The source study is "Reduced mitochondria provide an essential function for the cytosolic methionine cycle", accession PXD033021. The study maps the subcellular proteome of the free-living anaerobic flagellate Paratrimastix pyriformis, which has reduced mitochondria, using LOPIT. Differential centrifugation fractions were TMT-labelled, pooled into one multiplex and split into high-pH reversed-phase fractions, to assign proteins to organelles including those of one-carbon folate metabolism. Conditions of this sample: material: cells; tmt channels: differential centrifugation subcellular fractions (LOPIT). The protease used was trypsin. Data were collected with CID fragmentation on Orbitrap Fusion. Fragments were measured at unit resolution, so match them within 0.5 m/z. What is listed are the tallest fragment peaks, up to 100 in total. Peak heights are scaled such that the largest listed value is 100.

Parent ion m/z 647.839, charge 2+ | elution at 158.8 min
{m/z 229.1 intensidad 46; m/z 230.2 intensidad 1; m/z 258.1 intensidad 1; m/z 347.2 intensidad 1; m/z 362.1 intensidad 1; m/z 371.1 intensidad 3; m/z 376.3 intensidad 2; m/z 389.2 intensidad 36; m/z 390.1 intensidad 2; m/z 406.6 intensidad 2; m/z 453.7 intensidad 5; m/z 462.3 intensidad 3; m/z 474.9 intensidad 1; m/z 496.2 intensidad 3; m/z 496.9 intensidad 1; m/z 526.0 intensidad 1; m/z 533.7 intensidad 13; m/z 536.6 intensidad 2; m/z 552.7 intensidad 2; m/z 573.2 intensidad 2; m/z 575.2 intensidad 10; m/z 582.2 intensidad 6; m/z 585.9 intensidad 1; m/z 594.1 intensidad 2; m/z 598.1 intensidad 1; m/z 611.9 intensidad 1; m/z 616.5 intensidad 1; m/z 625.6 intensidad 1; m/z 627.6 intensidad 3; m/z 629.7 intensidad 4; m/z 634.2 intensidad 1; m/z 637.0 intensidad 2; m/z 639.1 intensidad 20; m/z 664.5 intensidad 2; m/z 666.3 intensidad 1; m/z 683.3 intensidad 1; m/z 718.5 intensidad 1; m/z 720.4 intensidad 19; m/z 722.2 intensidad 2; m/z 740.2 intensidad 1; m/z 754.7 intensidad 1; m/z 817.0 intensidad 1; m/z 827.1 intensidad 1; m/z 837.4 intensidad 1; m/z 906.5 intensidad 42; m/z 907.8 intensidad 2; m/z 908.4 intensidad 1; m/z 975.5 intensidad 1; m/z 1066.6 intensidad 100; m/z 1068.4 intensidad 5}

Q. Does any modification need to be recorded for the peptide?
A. Affirmative: a TMT 6/10/11-plex tag on the N-terminus and carbamidomethylation on C6.

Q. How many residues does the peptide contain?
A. The peptide is 8 residues long.

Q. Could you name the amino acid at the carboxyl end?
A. Leucine or isoleucine, i.e. L/I.

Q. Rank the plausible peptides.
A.
- [TMT6plex]-ETLFWC[Carbamidomethyl]PL (0.98)

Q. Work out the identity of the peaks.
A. b6 (1066.6), y2 (229.1), b5 (906.5), y3 (389.2), parent-18^2 (639.1), b4 (720.4), y4 (575.2), y3-18 (371.1), b3 (573.2), y5 (722.2), y3 13C (390.1)

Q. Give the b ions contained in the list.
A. b3, b4, b5 and b6.

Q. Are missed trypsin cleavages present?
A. No.

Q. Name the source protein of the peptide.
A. Major royal jelly protein (PAPYR_7265, A0ABQ8UJ78), residues 266 to 273; number of other genes with the same peptide: 1.